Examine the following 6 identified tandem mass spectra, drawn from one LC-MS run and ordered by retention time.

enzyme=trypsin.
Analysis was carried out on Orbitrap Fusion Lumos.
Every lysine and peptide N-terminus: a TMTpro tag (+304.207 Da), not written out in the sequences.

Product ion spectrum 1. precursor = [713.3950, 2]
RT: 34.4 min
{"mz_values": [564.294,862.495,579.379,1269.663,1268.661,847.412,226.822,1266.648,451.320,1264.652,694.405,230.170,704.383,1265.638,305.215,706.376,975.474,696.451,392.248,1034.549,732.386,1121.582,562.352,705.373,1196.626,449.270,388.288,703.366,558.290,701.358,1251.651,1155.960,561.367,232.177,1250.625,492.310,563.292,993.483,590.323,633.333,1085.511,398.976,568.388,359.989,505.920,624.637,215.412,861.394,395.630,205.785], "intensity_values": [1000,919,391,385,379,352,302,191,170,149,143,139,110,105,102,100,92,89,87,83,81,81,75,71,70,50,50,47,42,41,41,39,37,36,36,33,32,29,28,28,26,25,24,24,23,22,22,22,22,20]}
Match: SGDPADQK
Match confidence: very strong, 99%
Modified residues: only the fixed ones
Molecular formula: C48[13C]14H102N12[15N]4O21
Mass error: -0.1 ppm
Backbone bonds with an ion: 6 of 7
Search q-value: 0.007
Peptide ends: one end was not made by the enzyme
Order not shown by the fragments: P4-A5
Annotated peaks:
ion	m/z
y1+	451.320
y2+	579.379
y3+	694.405
y5+	862.495
y7+	1034.549
b1+	392.248
b2+	449.270
b3+	564.294
b5+	732.386
b6+	847.412
b7+	975.474
y2-H2O+	561.367
y2-NH3+	562.352
p-H2O++	704.383
intact tag	305.215

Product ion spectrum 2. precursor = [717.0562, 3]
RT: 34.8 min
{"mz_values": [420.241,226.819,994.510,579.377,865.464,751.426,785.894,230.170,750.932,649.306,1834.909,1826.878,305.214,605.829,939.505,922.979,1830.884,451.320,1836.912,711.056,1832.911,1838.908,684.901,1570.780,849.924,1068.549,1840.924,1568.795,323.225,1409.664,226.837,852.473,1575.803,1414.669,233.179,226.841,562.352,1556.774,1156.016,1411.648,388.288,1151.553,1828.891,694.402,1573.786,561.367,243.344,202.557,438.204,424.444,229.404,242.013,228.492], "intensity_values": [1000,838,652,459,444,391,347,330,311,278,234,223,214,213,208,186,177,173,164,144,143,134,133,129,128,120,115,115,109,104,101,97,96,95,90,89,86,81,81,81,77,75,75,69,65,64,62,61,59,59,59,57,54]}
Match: N[+0.9840]NDKESTGDQK
Match confidence: very strong, 99%
Modified residues: deamidation on N1
Molecular formula: C71[13C]21H152N18[15N]6O33
Mass error: -0.6 ppm
Backbone bonds with an ion: 9 of 10
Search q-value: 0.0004
Organism: Bdellovibrio bacteriovorus
Order not shown by the fragments: N2-D3
Annotated peaks:
ion	m/z
y1+	451.320
y2+	579.377
y3+	694.402
y4+	751.426
y5+	852.473
y6+	939.505
y7+	1068.549
y8++	750.932
y10++	865.464
b1+	420.241
b3+	649.306
b5++	605.829
b9+	1570.780
b9++	785.894
b10++	849.924
y2-H2O+	561.367
y2-NH3+	562.352
p-H2O+++	711.056
intact tag	305.214

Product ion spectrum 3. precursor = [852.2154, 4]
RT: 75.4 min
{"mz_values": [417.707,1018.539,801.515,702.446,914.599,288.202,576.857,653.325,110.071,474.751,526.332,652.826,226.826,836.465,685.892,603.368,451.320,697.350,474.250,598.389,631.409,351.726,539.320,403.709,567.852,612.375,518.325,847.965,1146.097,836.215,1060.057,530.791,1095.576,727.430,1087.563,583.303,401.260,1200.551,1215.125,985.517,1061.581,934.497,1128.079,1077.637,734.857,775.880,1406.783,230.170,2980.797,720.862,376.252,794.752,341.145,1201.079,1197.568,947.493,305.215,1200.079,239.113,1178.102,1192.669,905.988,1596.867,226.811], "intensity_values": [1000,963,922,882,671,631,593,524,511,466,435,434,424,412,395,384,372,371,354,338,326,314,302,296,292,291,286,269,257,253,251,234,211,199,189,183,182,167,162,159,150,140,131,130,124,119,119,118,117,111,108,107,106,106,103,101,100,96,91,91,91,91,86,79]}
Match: AAAIAVIHTAM[+15.9949]PAGDVW[+3.9949]TIDQNKDLR
Match confidence: strong, 90%
Modified residues: oxidation on M11 and oxidation to kynurenine on W17
Molecular formula: C137[13C]14H247N37[15N]4O45S
Mass error: -1.4 ppm
Backbone bonds with an ion: 17 of 25
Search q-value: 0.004
Organism: Bdellovibrio bacteriovorus
Order not shown by the fragments: P12-A13, D15-V16, T18-I19, Q21-D24, L25-R26
Annotated peaks:
ion	m/z
y2+	288.202
y6+	1077.637
y6++	539.320
y7+	1192.669
y9+	1406.783
y10+	1596.867
y12++	905.988
y13++	934.497
y15++	1018.539
y18++	1178.102
b1+	376.252
b3+	518.325
b4+	631.409
b5+	702.446
b6+	801.515
b7+	914.599
b8++	526.332
b9++	576.857
b10++	612.375
b11++	685.892
y18-CH4SO++	1146.097
b9-H2O++	567.852
b10-H2O++	603.368
p-CH4SO++++	836.215
p-NH3++++	847.965
HT internal	239.113
PAGD internal	341.145
imm H	110.071
intact tag	305.215
p-CH4SO++++ iso1	836.465

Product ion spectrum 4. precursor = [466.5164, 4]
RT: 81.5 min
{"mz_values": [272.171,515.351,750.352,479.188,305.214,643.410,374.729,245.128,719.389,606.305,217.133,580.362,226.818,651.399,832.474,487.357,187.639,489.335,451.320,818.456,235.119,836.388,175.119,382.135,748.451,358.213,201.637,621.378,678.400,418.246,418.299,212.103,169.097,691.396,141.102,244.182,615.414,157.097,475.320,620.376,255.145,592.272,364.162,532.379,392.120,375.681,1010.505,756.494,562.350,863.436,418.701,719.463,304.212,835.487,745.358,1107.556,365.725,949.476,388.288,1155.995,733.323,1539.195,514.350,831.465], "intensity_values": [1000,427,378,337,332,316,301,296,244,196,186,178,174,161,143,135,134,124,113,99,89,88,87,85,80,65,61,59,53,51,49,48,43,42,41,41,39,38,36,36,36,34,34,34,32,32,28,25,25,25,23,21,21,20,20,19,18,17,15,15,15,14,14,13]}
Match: PIQLPFIPHEDPR
Match confidence: very strong, 99%
Modified residues: only the fixed ones
Molecular formula: C81[13C]7H136N20[15N]2O22
Mass error: -0.5 ppm
Backbone bonds with an ion: 8 of 12
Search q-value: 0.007
Order not shown by the fragments: P1-I2, P8-D11
Annotated peaks:
ion	m/z
y1+	175.119
y2+	272.171
y6+	750.352
y6++	375.681
y7+	863.436
y8+	1010.505
y9+	1107.556
b2+	515.351
b3+	643.410
b4+	756.494
y2-NH3+	255.145
y6-NH3+	733.323
a2+	487.357
a3+	615.414
LPF internal	358.213
PHE internal	364.162
HED internal	382.135
PHED internal	479.188
intact tag	305.214

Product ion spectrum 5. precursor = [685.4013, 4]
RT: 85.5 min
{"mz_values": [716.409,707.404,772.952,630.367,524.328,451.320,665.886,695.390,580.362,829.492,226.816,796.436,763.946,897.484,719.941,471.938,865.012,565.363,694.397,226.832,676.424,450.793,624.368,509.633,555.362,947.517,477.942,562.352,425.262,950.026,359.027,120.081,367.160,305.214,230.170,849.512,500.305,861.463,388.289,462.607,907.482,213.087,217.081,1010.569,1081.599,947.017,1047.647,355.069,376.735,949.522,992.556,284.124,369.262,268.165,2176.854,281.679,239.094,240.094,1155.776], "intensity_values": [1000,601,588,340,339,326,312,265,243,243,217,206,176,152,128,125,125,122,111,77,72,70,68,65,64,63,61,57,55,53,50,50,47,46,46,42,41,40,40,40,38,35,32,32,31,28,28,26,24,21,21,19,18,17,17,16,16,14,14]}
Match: KYFPDATILALTTN[+0.9840]EK
Match confidence: very strong, 99%
Modified residues: deamidation on N14
Molecular formula: C108[13C]21H207N21[15N]6O36
Mass error: +1.4 ppm
Backbone bonds with an ion: 14 of 15
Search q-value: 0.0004
Order not shown by the fragments: P4-D5
Annotated peaks:
ion	m/z
y1+	451.320
y2+	580.362
y3+	695.390
y4+	796.436
y5+	897.484
y6+	1010.569
y7+	1081.599
b1++	369.262
b2++	450.793
b3+	1047.647
b3++	524.328
b5++	630.367
b6++	665.886
b7++	716.409
b8++	772.952
b9++	829.492
b10++	865.012
y2-H2O+	562.352
y2-H2O++	281.679
y6-H2O+	992.556
b7-H2O++	707.404
b8-H2O++	763.946
PD internal	213.087
TN[+0.9840] internal	217.081
PDA internal	284.124
imm F	120.081
intact tag	305.214

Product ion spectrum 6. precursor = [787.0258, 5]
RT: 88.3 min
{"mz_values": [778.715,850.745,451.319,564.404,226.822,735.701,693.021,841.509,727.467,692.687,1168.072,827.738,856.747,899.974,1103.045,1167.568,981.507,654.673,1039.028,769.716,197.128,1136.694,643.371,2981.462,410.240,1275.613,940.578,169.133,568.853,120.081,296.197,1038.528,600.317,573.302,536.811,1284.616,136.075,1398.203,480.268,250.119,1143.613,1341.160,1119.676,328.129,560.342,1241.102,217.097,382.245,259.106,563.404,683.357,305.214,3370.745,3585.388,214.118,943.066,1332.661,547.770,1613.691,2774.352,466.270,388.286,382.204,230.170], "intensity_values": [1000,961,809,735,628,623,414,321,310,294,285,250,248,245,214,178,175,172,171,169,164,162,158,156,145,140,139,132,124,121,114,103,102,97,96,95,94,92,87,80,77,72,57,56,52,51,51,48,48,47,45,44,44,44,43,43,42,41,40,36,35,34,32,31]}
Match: VMVTSHLGRPTEGEYNEEFSLLPVVNYLK at M+1
Match confidence: very strong, 99%
Modified residues: only the fixed ones
Molecular formula: C166[13C]14H283N39[15N]4O52S
Backbone bonds with an ion: 17 of 28
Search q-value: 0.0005
Order not shown by the fragments: V1-H6, G8-R9, P10-E14, P23-V24
Annotated peaks:
ion	m/z
y1+	451.319
y2+	564.404
y3+	727.467
y4+	841.509
y5+	940.578
y7+	1136.694
y7++	568.853
b6++	480.268
b7++	536.811
b9++	643.371
b14++	899.974
b14+++	600.317
b15++	981.507
b15+++	654.673
b16++	1038.528
b16+++	692.687
b17++	1103.045
b17+++	735.701
b18++	1167.568
b18+++	778.715
b19++	1241.102
b19+++	827.738
b20++	1284.616
b20+++	856.747
b21++	1341.160
y7-NH3+	1119.676
y7-NH3++	560.342
b20-H2O++	1275.613
PV-CO internal	169.133
PV internal	197.128
VN internal	214.118
PVV internal	296.197
PVVN internal	410.240
PVVNY internal	573.302
imm F	120.081
imm Y	136.075
intact tag	305.214
b16+++ iso1	693.021
b16++ iso1	1039.028
b18++ iso1	1168.072